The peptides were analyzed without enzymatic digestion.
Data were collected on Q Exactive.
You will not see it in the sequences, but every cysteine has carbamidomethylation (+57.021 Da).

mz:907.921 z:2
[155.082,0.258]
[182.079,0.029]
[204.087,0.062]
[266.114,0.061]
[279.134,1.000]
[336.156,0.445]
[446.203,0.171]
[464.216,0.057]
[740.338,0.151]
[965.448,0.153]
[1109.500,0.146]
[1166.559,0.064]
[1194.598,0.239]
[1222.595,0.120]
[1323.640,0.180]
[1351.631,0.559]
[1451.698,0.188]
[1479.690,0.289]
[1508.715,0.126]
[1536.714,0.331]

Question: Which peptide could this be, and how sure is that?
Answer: ADFSYRGPAGSIEQGPY
Match confidence: 0.99
Lower-ranked matches: n/a

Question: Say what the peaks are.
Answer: 155.082 GP internal, 182.079 y1, 279.134 y2, 336.156 y3, 446.203 y4-H2O, 464.216 y4, 740.338 b6, 965.448 b9, 1109.500 b11, 1194.598 a12, 1222.595 b12, 1323.640 a13, 1351.631 b13, 1451.698 a14, 1479.690 b14, 1508.715 a15, 1536.714 b15

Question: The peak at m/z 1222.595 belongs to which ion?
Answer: Assignment for m/z 1222.595: b12, i.e. the first 12 residues (ADFSYRGPAGSI), charge 1+.

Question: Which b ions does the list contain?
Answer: b6, b9, b11, b12, b13, b14 and b15.